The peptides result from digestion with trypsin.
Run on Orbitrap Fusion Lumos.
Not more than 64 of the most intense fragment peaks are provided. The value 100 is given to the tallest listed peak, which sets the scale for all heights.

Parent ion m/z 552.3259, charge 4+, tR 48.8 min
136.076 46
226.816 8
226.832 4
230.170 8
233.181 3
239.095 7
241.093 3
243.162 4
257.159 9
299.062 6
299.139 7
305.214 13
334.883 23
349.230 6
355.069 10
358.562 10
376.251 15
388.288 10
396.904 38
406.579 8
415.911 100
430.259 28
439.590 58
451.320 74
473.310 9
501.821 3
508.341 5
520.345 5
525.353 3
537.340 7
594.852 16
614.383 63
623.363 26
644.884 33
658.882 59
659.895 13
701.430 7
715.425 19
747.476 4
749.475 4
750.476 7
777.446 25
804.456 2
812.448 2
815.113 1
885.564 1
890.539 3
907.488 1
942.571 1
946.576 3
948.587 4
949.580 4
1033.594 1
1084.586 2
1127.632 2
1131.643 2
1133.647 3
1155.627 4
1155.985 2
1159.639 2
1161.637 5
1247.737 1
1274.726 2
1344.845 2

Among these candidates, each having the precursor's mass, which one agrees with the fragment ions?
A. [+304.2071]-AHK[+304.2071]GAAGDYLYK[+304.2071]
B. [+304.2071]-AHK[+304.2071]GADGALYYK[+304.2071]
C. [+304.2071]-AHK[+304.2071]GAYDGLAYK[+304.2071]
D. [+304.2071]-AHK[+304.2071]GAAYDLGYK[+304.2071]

B, [+304.2071]-AHK[+304.2071]GADGALYYK[+304.2071].

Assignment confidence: 99%
Peak annotations:
415.911 b7^3+
451.320 y1
614.383 y2
658.882 b8^2+
439.590 b8^3+
136.076 imm. Y
396.904 b6^3+
623.363 b7^2+
777.446 y3
334.883 b4^3+
715.425 b9^2+
594.852 b6^2+
376.251 b1
305.214 whole tag
358.562 b5^3+
473.310 b3^2+
257.159 b2^2+
537.340 b5^2+
501.821 b4^2+